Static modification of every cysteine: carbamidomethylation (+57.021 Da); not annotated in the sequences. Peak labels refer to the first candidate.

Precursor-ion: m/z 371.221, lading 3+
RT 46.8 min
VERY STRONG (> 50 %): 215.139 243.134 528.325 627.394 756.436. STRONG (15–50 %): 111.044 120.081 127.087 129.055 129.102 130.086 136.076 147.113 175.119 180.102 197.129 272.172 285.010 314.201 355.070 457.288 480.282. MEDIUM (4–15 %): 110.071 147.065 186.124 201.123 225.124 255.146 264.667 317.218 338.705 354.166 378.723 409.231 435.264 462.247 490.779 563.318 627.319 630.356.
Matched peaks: 215.139: a2; 528.325: y5; 627.394: y6; 243.134: b2; 756.436: y7; 457.288: y4; 175.119: y1; 272.172: y2; 314.201: y6^2; 264.667: y5^2; 378.723: y7^2; 435.264: y8^2; 225.124: b2-18; 186.124: int. GK; 255.146: y2-17; 490.779: y9-18^2
Possible sequences:
  LEIEVAGKPR, 99%
Theoretical neutral mass: 1110.6397 Da
Bond coverage: 7 of 9
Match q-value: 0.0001
Residues whose order the peaks leave open: L1-E2, G7-K8

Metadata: Proteins were subjected to digestion with trypsin. MS2 spectra: HCD, acquired on Orbitrap Exploris 480.